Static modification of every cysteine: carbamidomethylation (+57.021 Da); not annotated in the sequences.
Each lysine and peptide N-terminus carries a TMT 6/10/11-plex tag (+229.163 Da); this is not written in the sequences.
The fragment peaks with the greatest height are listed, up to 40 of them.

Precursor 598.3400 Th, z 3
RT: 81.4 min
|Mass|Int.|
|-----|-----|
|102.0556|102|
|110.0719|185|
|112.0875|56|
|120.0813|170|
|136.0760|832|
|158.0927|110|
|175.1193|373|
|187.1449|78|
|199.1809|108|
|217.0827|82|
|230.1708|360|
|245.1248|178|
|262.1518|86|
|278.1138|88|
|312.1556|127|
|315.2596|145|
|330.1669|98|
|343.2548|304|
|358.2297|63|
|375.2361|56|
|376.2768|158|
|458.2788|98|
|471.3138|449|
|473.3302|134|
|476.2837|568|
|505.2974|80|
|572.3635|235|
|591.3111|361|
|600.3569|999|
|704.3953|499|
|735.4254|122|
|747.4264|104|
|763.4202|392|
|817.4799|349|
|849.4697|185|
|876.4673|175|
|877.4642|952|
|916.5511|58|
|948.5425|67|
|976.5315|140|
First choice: IQEYNVLLDTLSR, firm
Modifications: only the fixed ones; Elemental formula: C77[13C]4H134N19[15N]O25; Calculated monoisotopic mass: 1791.9934 Da; Intensity explained: 86%; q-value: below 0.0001; Source protein: Alpha-2-macroglobulin receptor-associated protein (Lrpap1, P55302); Location: 186-198; Observed mass: 1791.998 Da; Stretches of unproven order: none
Identified fragments:
  102.06 immonium E
  112.09 immonium R-17
  136.08 immonium Y
  158.09 y1-17
  175.12 y1
  217.08 internal DT
  230.17 cleaved tag
  245.12 y2-17
  262.15 y2
  278.11 internal YN
  312.16 internal LDT-18
  315.26 a1
  330.17 internal LDT
  343.25 b1
  375.24 y3
  471.31 b2
  476.28 y4
  572.36 a3
  591.31 y5
  600.36 b3
  704.40 y6
  735.43 a4
  763.42 b4
  817.48 y7
  849.47 a5
  877.46 b5
  916.55 y8
  948.54 a6
  976.53 b6

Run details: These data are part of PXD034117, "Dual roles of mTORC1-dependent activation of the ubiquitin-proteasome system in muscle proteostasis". The biological material was derived from Mus musculus. Sample details: material: skeletal muscle. Digestion of the proteins employed trypsin. Recorded on Q Exactive HF.